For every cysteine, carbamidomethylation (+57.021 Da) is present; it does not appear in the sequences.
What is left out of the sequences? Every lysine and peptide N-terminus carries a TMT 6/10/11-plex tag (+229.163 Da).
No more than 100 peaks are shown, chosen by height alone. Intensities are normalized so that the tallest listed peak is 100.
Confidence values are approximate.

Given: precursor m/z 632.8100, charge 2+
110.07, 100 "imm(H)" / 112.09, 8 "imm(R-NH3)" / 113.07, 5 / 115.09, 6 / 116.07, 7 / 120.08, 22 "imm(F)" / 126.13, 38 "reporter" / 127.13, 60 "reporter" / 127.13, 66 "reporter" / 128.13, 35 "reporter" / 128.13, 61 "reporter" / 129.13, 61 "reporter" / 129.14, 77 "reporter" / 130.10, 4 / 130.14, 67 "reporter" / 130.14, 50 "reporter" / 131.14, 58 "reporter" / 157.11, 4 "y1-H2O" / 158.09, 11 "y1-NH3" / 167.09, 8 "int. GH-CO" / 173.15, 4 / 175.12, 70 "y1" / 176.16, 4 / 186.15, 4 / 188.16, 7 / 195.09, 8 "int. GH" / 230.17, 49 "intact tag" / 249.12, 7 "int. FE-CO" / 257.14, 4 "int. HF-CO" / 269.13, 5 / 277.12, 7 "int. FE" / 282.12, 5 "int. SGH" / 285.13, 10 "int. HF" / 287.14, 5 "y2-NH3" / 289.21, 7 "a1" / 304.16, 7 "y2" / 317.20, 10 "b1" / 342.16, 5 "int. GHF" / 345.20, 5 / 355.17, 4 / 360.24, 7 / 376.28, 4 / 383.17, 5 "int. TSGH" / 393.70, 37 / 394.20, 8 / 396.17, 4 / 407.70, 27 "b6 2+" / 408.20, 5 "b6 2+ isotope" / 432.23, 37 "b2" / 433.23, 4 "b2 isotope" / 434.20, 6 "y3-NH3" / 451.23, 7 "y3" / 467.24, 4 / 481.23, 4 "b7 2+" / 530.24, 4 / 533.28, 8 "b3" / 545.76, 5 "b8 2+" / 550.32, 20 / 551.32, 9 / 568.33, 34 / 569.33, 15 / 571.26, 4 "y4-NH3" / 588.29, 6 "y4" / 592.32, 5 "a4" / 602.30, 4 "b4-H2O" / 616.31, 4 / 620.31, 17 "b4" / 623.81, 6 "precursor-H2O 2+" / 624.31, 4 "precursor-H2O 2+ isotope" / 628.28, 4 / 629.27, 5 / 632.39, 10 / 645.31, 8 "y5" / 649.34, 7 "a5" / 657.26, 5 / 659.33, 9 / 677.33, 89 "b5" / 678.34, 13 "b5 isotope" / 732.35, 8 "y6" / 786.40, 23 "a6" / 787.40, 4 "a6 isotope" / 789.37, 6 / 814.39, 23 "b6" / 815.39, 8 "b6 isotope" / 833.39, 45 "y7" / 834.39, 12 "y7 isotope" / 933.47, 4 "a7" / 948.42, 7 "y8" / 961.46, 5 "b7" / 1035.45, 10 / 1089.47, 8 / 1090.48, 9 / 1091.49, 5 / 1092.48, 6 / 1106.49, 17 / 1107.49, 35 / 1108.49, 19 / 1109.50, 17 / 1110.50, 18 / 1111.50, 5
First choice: SDTSGHFER
Chance of being right: 99%
Other possibilities: none close
Modifications: only the fixed ones | Chemical formula: C50[13C]4H82N15[15N]O19 | Monoisotopic mass: 1263.6047 Da | Precursor error: +0.6 ppm | Protein match: Annexin A7 (Anxa7, Q07076) | Position in protein: 288-296 | Organism: Mus musculus | Precursor neutral mass: 1263.605 Da | Residues whose order the peaks leave open: none

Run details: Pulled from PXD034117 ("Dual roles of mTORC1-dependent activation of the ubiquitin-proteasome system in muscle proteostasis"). Material from Mus musculus was analysed. The digestion used trypsin. Instrument of acquisition: Q Exactive HF.